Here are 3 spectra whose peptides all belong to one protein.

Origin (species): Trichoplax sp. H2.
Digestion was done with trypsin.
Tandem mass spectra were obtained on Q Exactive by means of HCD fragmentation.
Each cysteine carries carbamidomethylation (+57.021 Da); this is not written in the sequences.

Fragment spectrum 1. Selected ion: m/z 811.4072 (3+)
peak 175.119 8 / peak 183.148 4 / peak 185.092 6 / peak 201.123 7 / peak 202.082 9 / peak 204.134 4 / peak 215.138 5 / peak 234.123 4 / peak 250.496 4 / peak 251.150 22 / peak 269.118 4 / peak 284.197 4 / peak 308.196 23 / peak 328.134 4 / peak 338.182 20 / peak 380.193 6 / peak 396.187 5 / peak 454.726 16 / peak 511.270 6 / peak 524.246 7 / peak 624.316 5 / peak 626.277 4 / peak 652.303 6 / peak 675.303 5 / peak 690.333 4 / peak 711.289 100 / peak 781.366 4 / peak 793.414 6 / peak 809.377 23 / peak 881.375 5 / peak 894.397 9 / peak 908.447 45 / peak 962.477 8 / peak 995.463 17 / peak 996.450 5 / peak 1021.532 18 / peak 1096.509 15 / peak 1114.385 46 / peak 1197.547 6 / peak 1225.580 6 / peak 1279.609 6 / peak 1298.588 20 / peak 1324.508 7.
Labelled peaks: 175.119 = y1 +R, 338.182 = y2 +Y, 524.246 = y4 +GE, 652.303 = y5 +Q, 894.397 = y7 +NQ, 995.463 = y8 +T, 1096.509 = y9 +T, 1197.547 = y10 +T, 1298.588 = y11 +T, 251.150 = b2 +LH, 380.193 = b3 +E, 809.377 = b8, 908.447 = b9 +V, 454.726 = b9^2, 1021.532 = b10 +L, 511.270 = b10^2, 396.187 = b8-H2O^2, 215.138 = LT internal
Candidate: LHEAGSDVVLLTTTTNQQGEYR
Match confidence: very high, 99%

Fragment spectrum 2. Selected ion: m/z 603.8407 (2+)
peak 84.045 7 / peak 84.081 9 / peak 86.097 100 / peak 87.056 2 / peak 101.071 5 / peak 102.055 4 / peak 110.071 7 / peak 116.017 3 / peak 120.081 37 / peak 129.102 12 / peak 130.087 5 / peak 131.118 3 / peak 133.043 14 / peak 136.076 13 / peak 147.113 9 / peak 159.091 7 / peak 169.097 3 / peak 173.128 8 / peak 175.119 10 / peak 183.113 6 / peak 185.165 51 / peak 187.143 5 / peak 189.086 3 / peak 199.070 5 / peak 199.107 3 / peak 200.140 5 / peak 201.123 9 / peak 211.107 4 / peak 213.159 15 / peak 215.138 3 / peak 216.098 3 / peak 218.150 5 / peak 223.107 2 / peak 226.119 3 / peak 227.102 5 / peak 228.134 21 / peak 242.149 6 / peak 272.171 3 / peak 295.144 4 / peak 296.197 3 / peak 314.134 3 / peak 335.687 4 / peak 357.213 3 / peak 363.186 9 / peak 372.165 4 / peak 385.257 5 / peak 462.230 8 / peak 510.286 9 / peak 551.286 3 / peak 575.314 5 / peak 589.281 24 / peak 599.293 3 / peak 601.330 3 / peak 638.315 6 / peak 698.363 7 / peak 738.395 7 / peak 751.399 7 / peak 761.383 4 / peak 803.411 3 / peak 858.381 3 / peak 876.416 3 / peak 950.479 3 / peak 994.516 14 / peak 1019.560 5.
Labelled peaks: 147.113 = y1 +K, 218.150 = y2 +A, 551.286 = y5 +FAD, 638.315 = y6 +S, 751.399 = y7 +I, 994.516 = y10 +GSV, 213.159 = b2 +VI, 357.213 = b4 +GS, 129.102 = y1-H2O, 130.087 = y1-NH3, 200.140 = y2-H2O, 201.123 = y2-NH3, 185.165 = a2, 84.081 = K-NH3 immonium, 86.097 = L/I immonium, 120.081 = F immonium
Candidate: VIGSVISFADAK
Match confidence: very high, 99%
Further peaks fit a co-eluting peptide: FSHINVCFTIPESEK (3+, m/z 603.29): 363.186 = y3, 372.165 = b3, 589.281 = y5, 599.293 = b5, 698.363 = b6, 803.411 = y7, 950.479 = y8

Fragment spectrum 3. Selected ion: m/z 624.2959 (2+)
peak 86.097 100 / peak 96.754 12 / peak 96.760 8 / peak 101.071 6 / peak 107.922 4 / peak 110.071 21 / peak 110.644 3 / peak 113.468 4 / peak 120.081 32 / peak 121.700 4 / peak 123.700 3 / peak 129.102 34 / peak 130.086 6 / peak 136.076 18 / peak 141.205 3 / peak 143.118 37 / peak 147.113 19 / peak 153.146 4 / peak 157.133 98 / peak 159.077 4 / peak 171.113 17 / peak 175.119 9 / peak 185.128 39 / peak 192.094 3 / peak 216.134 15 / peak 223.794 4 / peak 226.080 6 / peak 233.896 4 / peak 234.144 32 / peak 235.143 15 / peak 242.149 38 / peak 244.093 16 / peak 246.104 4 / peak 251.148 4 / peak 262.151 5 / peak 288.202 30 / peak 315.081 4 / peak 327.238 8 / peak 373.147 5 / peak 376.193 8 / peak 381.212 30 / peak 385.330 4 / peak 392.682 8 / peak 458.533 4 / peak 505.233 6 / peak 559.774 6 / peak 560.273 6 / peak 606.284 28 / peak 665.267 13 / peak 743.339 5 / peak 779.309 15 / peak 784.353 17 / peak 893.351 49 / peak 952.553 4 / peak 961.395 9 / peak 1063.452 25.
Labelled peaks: 175.119 = y1 +R, 262.151 = y2 +S, 376.193 = y3 +N, 505.233 = y4 +E, 665.267 = y5 +C, 779.309 = y6 +N, 893.351 = y7 +N, 1063.452 = y9 +GI, 185.128 = b2 +AI, 242.149 = b3 +G, 743.339 = b7, 157.133 = a2, 143.118 = IG-CO internal, 171.113 = IG internal, 226.080 = EN-H2O internal, 244.093 = EN internal, 86.097 = L/I immonium
Candidate: AIGINNCENSR
Match confidence: very high, 99%

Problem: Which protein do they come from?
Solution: SD-repeat containing protein B domain-containing protein (TRIADDRAFT_56039, B3RTT4, Trichoplax adhaerens).

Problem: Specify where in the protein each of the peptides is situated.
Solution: VIGSVISFADAK (636-647), LHEAGSDVVLLTTTTNQQGEYR (747-768), AIGINNCENSR (940-950).

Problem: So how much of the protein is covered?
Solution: The protein has 1173 residues and they cover 45 of them (4%).